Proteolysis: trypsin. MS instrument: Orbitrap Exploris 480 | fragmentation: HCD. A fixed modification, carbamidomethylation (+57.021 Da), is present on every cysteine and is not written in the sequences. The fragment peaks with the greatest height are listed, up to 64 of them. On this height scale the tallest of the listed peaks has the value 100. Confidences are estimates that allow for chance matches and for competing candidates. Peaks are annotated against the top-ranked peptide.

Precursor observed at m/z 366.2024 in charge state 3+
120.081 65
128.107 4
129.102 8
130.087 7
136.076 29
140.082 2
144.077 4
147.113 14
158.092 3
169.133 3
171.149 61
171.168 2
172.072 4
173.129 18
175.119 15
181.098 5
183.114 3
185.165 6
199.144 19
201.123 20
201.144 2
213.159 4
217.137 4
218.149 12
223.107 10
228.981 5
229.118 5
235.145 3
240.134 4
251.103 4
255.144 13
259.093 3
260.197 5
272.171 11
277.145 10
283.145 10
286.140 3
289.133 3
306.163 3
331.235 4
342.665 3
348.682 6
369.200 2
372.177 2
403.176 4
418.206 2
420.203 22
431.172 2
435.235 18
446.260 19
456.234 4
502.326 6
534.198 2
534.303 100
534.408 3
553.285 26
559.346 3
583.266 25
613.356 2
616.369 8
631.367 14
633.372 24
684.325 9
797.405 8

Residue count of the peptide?
The peptide is 10 residues long.

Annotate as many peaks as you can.
- 175.119: y1+
- 369.200: y3+
- 456.234: y4+
- 553.285: y5+
- 277.145: y5++
- 684.325: y6+
- 342.665: y6++
- 797.405: y7+
- 201.123: b2+
- 158.092: y1-NH3+
- 183.114: b2-H2O+
- 173.129: a2+

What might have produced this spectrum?
VTVIMPSHGR (0.99)